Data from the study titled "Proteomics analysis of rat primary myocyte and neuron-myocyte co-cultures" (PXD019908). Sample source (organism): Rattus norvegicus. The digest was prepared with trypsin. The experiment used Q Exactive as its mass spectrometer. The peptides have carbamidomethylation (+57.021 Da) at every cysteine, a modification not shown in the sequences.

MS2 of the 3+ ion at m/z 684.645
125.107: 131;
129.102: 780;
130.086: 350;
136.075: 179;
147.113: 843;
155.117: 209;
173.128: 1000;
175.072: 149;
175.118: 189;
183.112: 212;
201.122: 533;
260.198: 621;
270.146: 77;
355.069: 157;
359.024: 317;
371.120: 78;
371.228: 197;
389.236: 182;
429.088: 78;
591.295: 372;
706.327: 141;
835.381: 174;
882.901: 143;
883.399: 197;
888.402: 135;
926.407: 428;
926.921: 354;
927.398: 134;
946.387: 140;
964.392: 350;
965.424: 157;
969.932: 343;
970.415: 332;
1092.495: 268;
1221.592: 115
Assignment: LSSGNEEDKKEEDSDEIK 0.99
Elemental formula: C82H134N22O39; Theoretical neutral mass: 2050.9179 Da; Share of listed intensity explained: 75%; From protein: Cysteine and histidine-rich domain-containing protein 1 (Chordc1, D4A4T9); Precursor neutral mass: 2050.913 Da; Residues whose order the peaks leave open: G4-K9, S14-D15
Marked peaks:
125.107: 131 ?;
129.102: 780 y1-H2O;
130.086: 350 y1-NH3;
136.075: 179 ?;
147.113: 843 y1;
155.117: 209 ?;
173.128: 1000 a2;
175.072: 149 int. SS;
175.118: 189 ?;
183.112: 212 b2-H2O;
201.122: 533 b2;
260.198: 621 y2;
270.146: 77 b3-H2O;
355.069: 157 ?;
359.024: 317 ?;
371.120: 78 ?;
371.228: 197 y3-H2O;
389.236: 182 y3;
429.088: 78 ?;
591.295: 372 y5;
706.327: 141 y6;
835.381: 174 y7;
882.901: 143 y15++;
883.399: 197 y15++ 13C;
888.402: 135 ?;
926.407: 428 y16++;
926.921: 354 ?;
927.398: 134 ?;
946.387: 140 y8-H2O;
964.392: 350 y8;
965.424: 157 ?;
969.932: 343 y17++;
970.415: 332 ?;
1092.495: 268 y9;
1221.592: 115 ?